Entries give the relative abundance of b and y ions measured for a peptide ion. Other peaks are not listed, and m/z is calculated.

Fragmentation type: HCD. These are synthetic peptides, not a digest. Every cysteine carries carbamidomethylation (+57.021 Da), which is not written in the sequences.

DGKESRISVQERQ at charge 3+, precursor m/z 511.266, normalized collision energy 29
(147.076 2) y1
(173.056 1) b2
(280.643 1) y4^2+
(301.151 3) b3
(303.178 3) y2
(330.177 1) y5^2+
(337.167 5) b6^2+
(393.709 2) b7^2+
(430.193 5) b4
(432.220 3) y3
(437.225 3) b8^2+
(486.759 3) b9^2+
(508.286 3) y8^2+
(550.788 2) b10^2+
(551.802 36) y9^2+
(560.279 10) y4
(615.310 2) b11^2+
(616.323 100) y10^2+
(659.347 4) y5
(680.371 10) y11^2+
(693.360 2) b12^2+
(708.881 6) y12^2+
(746.379 5) y6
(859.463 1) y7
(972.511 1) b9

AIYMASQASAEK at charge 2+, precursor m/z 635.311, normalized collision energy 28
(147.113 16) y1
(185.128 34) b2
(276.155 3) y2
(347.193 7) y3
(348.192 39) b3
(434.225 14) y4
(461.719 2) y9^2+
(479.232 3) b4
(505.262 16) y5
(543.250 11) y10^2+
(550.269 5) b5
(599.792 1) y11^2+
(633.320 9) y6
(720.352 48) y7
(765.360 2) b7
(791.389 100) y8
(836.397 1) b8
(922.430 58) y9
(923.429 13) b9
(1085.493 61) y10

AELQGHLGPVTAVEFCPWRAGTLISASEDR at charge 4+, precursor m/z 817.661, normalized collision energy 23
(175.119 12) y1
(201.087 16) b2
(290.146 7) y2
(314.171 6) b3
(389.190 5) y7^2+
(419.188 5) y3
(442.230 4) b4
(501.772 8) b10^2+
(506.221 22) y4
(552.296 30) b11^2+
(573.614 4) y15^3+
(577.258 32) y5
(587.814 39) b12^2+
(636.310 4) b6
(637.349 26) b13^2+
(638.336 10) y12^2+
(664.290 89) y6
(701.870 30) b14^2+
(717.026 4) b19^3+
(749.394 8) b7
(775.404 14) b15^2+
(777.374 38) y7
(779.902 100) y14^2+
(793.395 8) b22^3+
(806.416 15) b8
(855.419 4) b16^2+
(859.918 59) y15^2+
(890.458 13) y8
(933.452 87) y16^2+
(991.505 4) y9
(997.973 93) y17^2+
(1002.537 22) b10
(1023.185 9) y28^3+
(1047.507 44) y18^2+
(1048.527 35) y10
(1075.036 6) b19^2+
(1083.026 15) y19^2+
(1103.584 11) b11
(1119.564 5) y11
(1133.550 12) y20^2+
(1139.065 5) b21^2+
(1174.621 22) b12
(1189.589 19) b22^2+
(1246.131 21) b23^2+
(1273.690 7) b13
(1402.733 7) b14
(1709.832 4) b16

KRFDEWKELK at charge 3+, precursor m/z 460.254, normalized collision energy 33
(147.113 100) y1
(260.197 49) y2
(274.153 5) b4^2+
(285.203 4) b2
(338.674 3) b5^2+
(352.211 11) y5^2+
(389.239 25) y3
(431.714 4) b6^2+
(432.272 6) b3
(495.761 14) b7^2+
(517.334 35) y4
(547.299 51) b4
(560.283 34) b8^2+
(616.825 10) b9^2+
(625.830 6) y9^2+
(676.341 43) b5
(703.414 10) y5
(832.456 3) y6
(862.421 27) b6
(990.516 6) b7
(1119.558 3) b8

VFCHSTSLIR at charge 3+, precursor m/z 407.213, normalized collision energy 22
(175.119 7) y1
(247.144 7) b2
(288.203 4) y2
(401.287 3) y3
(407.233 77) y7^2+
(487.248 69) y8^2+
(488.319 9) y4
(560.782 100) y9^2+
(589.367 4) y5
(676.399 11) y6
(813.458 7) y7

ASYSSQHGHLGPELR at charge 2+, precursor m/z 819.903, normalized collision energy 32
(159.076 5) b2
(175.119 26) y1
(288.203 51) y2
(322.140 3) b3
(409.172 10) b4
(439.746 2) y8^2+
(496.204 2) b5
(508.275 26) y9^2+
(514.298 22) y4
(571.320 88) y5
(615.821 23) y11^2+
(624.262 7) b6
(659.337 34) y12^2+
(676.305 4) b13^2+
(684.404 48) y6
(732.847 2) b14^2+
(740.868 28) y13^2+
(761.321 20) b7
(784.384 20) y14^2+
(818.343 18) b8
(821.463 41) y7
(878.484 100) y8
(955.402 30) b9
(1015.543 68) y9
(1068.486 25) b10
(1125.507 12) b11
(1143.602 12) y10
(1230.634 14) y11
(1317.666 11) y12
(1351.603 14) b13
(1464.687 5) b14
(1480.729 2) y13

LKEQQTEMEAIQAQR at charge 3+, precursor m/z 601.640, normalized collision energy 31
(175.119 14) y1
(242.186 7) b2
(251.640 3) y4^2+
(303.178 10) y2
(308.182 6) y5^2+
(371.229 2) b3
(374.215 42) y3
(429.222 3) b7^2+
(473.742 2) y8^2+
(494.742 2) b8^2+
(499.287 2) b4
(502.273 100) y4
(559.263 6) b9^2+
(594.782 5) b10^2+
(615.357 52) y5
(627.346 8) b5
(686.394 61) y6
(728.394 6) b6
(815.437 31) y7
(857.436 25) b7
(946.477 19) y8
(988.477 10) b8
(1075.520 3) y9
(1117.519 9) b9
(1188.557 22) b10

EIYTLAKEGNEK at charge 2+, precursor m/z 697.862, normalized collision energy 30
(147.113 12) y1
(243.134 44) b2
(276.155 4) y2
(390.198 1) y3
(406.197 11) b3
(444.743 11) y8^2+
(447.220 19) y4
(495.267 24) y9^2+
(507.245 15) b4
(576.262 27) y5
(576.798 100) y10^2+
(620.329 2) b5
(633.340 16) y11^2+
(691.366 2) b6
(704.357 38) y6
(775.394 85) y7
(888.479 53) y8
(948.504 5) b8
(989.526 66) y9
(1119.568 2) b10
(1152.589 61) y10
(1248.611 4) b11

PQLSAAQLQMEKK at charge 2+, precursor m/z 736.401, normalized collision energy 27
(147.113 24) y1
(226.119 90) b2
(339.203 36) b3
(404.250 24) y3
(497.272 23) b5
(663.348 23) b12^2+
(663.349 23) y5
(904.492 20) y7
(1046.566 22) y9
(1133.598 63) y10
(1246.682 100) y11

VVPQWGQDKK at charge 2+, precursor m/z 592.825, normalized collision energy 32
(147.113 4) y1
(199.144 9) b2
(275.208 11) y2
(296.197 1) b3
(381.201 1) y6^2+
(390.235 1) y3
(424.255 1) b4
(445.230 2) y7^2+
(493.756 100) y8^2+
(518.293 1) y4
(543.291 3) y9^2+
(575.315 7) y5
(610.335 1) b5
(761.394 21) y6
(889.453 4) y7
(910.442 1) b8
(986.505 32) y8
(1085.574 1) y9

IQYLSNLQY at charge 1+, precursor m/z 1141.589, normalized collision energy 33
(182.081 1) y1
(242.150 100) b2
(310.140 9) y2
(405.213 74) b3
(423.224 2) y3
(518.297 9) b4
(537.267 1) y4
(605.329 3) b5
(719.372 8) b6
(737.383 1) y6
(832.456 7) b7

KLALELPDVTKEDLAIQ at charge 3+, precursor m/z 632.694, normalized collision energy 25
(147.076 100) y1
(242.186 2) b2
(260.160 20) y2
(313.223 1) b3
(331.198 1) y3
(426.307 3) b4
(555.350 4) b5
(668.434 23) b6
(726.901 5) b13^2+
(783.443 10) b14^2+
(818.961 63) b15^2+
(875.503 75) b16^2+
(880.514 3) b8
(979.582 5) b9
(1080.630 4) b10